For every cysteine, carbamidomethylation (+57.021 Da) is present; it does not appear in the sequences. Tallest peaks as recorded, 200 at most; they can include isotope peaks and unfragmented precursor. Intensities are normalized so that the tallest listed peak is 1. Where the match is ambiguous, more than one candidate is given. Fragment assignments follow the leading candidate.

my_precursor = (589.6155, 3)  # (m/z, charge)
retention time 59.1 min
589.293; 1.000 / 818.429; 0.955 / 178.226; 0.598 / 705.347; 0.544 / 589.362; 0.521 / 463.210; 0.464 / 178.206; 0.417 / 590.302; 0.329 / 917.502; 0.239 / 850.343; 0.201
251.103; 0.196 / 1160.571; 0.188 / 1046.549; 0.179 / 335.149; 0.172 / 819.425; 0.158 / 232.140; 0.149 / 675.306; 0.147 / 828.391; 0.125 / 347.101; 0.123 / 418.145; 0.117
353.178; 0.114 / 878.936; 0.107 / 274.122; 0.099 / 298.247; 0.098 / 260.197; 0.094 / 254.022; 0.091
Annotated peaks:
* 335.149 = y2 +CR
* 463.210 = y3 +Q
* 705.347 = y4 +K[GG]
* 353.178 = y4++
* 818.429 = y5 +L
* 917.502 = y6 +V
* 1046.549 = y7 +E
* 1160.571 = y8 +N
* 274.122 = b2 +LC
* 850.343 = b7
* 347.101 = int(CEG)
* 819.425 = y5 13C
Peptide candidates:
- LCEGFNEVLK[GG]QCR, 0.99
PTMs: a diglycine remnant of ubiquitin on K10; Chemical formula: C73H119N23O24S2; Calculated mass: 1765.8240 Da; Explained intensity: 46%; Backbone bonds with an ion: 8 of 12; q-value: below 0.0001; Organism: Homo sapiens; Precursor neutral mass: 1765.825 Da

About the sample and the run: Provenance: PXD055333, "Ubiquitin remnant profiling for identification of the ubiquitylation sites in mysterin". The sample was obtained from Homo sapiens. Sample conditions: strain: HEK293T; material: cells; genotype: mysterin RING finger mutant (H4014N) overexpression; extract: K-ε-GG ubiquitin remnant peptide enrichment. The digest was prepared with trypsin. Acquisition: HCD on Orbitrap Fusion Lumos.